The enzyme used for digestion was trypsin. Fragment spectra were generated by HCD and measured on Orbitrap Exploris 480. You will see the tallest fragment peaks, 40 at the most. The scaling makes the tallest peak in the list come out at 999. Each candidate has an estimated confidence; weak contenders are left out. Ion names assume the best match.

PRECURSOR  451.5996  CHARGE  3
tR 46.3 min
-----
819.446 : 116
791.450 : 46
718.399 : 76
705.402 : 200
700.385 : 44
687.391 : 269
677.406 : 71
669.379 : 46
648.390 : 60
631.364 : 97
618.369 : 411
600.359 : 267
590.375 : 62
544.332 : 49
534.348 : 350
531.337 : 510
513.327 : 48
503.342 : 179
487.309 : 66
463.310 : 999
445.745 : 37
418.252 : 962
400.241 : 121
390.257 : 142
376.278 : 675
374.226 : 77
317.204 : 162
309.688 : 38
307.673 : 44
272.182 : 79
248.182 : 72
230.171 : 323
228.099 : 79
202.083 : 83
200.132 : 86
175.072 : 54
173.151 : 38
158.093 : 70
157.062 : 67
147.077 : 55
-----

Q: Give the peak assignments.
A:
147.077  SS-CO internal
157.062  SS-H2O internal
175.072  SS internal
202.083  SN internal
230.171  intact tag
317.204  b1
376.278  y1
390.257  a2
400.241  b2-H2O
418.252  b2
463.310  y2
503.342  a3
513.327  b3-H2O
531.337  b3
534.348  y3
590.375  a4
600.359  b4-H2O
618.369  b4
631.364  y4-NH3
648.390  y4
677.406  a5
687.391  b5-H2O
705.402  b5
718.399  y5-NH3
791.450  a6
819.446  b6

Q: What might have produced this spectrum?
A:
- [TMT6plex]-STISSNASK[TMT6plex] (confidence 99%)

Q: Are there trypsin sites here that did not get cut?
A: No site was missed.

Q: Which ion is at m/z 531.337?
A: The identity of the m/z 531.337 peak is b3: the first 3 residues (STI), charge 1+.

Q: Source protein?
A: PRELI domain containing protein 3B (PRELID3B, Q9Y3B1), residues 147 to 155.